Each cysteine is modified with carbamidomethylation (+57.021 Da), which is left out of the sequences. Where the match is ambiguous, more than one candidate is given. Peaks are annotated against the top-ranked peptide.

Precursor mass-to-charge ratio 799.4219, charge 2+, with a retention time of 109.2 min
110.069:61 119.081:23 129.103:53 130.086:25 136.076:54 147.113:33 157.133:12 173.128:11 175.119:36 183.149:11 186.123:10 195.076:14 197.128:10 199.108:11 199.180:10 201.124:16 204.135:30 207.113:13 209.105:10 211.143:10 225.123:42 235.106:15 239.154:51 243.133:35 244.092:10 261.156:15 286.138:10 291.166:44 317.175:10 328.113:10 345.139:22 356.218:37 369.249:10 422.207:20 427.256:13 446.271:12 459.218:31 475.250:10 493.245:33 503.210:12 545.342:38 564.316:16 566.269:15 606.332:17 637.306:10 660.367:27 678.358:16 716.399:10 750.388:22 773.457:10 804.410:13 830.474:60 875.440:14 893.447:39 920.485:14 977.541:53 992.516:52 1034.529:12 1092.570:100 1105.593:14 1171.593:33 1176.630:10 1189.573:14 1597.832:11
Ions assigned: 147.113: y1, 204.135: y2, 291.166: y3, 422.207: y4, 493.245: y5, 606.332: y6, 920.485: y10, 1034.529: y11, 1171.593: y12, 243.133: b2, 356.218: b3, 427.256: b4, 564.316: b5, 678.358: b6, 893.447: b9, 992.516: b10, 1105.593: b11, 1176.630: b12, 129.103: y1-H2O, 130.086: y1-NH3, 186.123: y2-H2O, 225.123: b2-H2O, 875.440: b9-H2O, 1597.832: p, 209.105: int. AH
First choice: [Acetyl]-SILAHNGSAVIAMSGK
Match confidence: 0.99
Other possibilities: none in contention
Modified residues: acetylation on the N-terminus
Elemental formula: C68H116N20O22S
Error: -0.1 ppm
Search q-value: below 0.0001
Organism: Schistosoma mansoni
Measured neutral mass: 1596.829 Da
Residues the ladder does not order: S1-I2, G7-A9

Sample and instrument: Organism of origin: Schistosoma mansoni. The study maps the proteins of the esophagus and gut of adult Schistosoma mansoni to find vaccine candidates targeted by protective immunity. Dissected esophageal fragments and male heads were compared by shotgun proteomics with the posterior third of the male body, used as a reference proteome for relative quantification. Cleaved with trypsin.